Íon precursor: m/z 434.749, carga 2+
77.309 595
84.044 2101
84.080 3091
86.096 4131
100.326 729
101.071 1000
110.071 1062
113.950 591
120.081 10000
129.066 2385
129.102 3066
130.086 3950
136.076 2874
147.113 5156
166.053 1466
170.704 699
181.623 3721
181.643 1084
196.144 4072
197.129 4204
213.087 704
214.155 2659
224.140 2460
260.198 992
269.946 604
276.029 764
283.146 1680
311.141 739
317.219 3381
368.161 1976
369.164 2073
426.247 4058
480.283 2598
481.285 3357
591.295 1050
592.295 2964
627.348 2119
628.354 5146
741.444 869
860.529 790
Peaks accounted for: 84.044 imm. Q-NH3, 84.080 imm. K-NH3, 86.096 imm. L/I, 101.071 a1, 120.081 imm. F, 129.102 y1-H2O, 130.086 y1-NH3, 136.076 imm. Y, 147.113 y1, 214.155 a2, 224.140 b2-H2O, 260.198 y2, 283.146 internal FY-CO, 311.141 internal FY, 317.219 y3, 368.161 internal FYG, 480.283 y4, 591.295 b5-H2O, 627.348 y5
Call: QIFYGLK (near certain, 98%)
Formula: C43H65N9O10; Monoisotopic mass: 867.4854 Da; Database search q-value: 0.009; Order taken from the database: Q1-I2

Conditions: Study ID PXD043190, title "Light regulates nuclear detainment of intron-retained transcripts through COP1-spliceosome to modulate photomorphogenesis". Organism(s): Arabidopsis thaliana. Experimental condition: genotype: DCS3 overexpression (HA tag); treatment: immunoprecipitation bait DCS3 (HA tag). The proteins were cleaved with trypsin. Data were collected with HCD fragmentation on Orbitrap Fusion.